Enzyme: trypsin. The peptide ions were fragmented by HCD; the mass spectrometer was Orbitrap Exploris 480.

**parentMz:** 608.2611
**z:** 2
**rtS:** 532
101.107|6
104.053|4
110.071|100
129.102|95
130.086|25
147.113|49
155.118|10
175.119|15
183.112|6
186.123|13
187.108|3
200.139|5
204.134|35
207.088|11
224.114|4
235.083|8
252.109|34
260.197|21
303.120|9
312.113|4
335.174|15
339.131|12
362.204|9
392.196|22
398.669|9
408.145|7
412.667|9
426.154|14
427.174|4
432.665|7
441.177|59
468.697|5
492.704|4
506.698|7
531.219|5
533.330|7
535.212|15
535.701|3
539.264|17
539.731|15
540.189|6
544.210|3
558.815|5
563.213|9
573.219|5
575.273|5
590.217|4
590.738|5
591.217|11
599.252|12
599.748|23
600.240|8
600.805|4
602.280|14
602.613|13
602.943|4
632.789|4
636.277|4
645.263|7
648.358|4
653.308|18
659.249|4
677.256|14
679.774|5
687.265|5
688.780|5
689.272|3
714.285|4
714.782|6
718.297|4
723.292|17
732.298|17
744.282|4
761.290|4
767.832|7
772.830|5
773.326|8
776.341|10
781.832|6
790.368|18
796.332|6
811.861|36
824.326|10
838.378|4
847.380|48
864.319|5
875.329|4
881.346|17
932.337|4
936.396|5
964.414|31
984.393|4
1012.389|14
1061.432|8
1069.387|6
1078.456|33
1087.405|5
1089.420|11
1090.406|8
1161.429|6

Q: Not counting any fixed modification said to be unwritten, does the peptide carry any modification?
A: Yes, propionamide on C3.

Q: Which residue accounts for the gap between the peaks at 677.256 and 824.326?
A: The step is 147.070; phenylalanine (F) has residue mass 147.068 and matches it.

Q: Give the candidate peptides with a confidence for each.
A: HNC[+71.0371]HNFGMGK
ID confidence: probable
Next best: -

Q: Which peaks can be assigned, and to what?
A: [(147.113, "y1 +K"), (204.134, "y2 +G"), (335.174, "y3 +M"), (392.196, "y4 +G"), (539.264, "y5 +F"), (653.308, "y6 +N"), (790.368, "y7 +H"), (964.414, "y8 +C[+71.0371]"), (1078.456, "y9 +N"), (539.731, "y9++"), (252.109, "b2 +HN"), (426.154, "b3 +C[+71.0371]"), (563.213, "b4 +H"), (677.256, "b5 +N"), (339.131, "b5++"), (824.326, "b6 +F"), (412.667, "b6++"), (881.346, "b7 +G"), (441.177, "b7++"), (1012.389, "b8 +M"), (506.698, "b8++"), (535.212, "b9++ +G"), (129.102, "y1-H2O"), (130.086, "y1-NH3"), (186.123, "y2-H2O"), (187.108, "y2-NH3"), (636.277, "y6-NH3"), (1061.432, "y9-NH3"), (531.219, "y9-NH3++"), (235.083, "b2-NH3"), (408.145, "b3-H2O"), (659.249, "b5-H2O"), (864.319, "b7-NH3"), (432.665, "b7-NH3++"), (224.114, "a2"), (796.332, "a6"), (984.393, "a8"), (599.252, "p-H2O++"), (599.748, "p-NH3++"), (312.113, "internal C[+71.0371]H"), (101.107, "immonium K"), (104.053, "immonium M"), (110.071, "immonium H")]